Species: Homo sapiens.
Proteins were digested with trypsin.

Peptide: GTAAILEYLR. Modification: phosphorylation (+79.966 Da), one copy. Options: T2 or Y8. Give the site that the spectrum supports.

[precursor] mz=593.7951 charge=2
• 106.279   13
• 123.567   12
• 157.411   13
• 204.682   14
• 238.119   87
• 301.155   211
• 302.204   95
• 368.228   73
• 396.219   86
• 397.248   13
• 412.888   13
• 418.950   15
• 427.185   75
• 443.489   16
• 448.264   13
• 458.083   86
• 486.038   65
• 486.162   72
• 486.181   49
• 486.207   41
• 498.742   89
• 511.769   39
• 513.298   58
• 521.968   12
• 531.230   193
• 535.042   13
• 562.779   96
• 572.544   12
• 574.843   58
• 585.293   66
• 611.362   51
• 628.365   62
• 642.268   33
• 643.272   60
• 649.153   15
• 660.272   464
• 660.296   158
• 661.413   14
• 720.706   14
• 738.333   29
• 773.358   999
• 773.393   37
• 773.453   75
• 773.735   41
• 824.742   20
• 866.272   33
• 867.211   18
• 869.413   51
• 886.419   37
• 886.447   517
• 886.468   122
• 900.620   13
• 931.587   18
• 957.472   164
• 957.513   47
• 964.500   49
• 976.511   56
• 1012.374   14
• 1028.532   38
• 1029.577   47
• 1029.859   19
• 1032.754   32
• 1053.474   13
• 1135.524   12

The fragment evidence, y4+ at 660.272, y5+ at 773.358 and y6+ at 886.447, agrees with Y8 but not with T2. The peptide is GTAAILEY(+79.97)LR; the site is Y8.

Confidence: near certain, 99%
Labelled peaks:
ion	m/z
b4+	301.155
b5-H2O+	396.219
internal LEY(+79.97)	486.162
y3+	531.230
precursor-NH3++	585.293
y4-H2O+	642.268
y4+	660.272
y5+	773.358
y6-NH3+	869.413
y6+	886.447
y7+	957.472
y8+	1028.532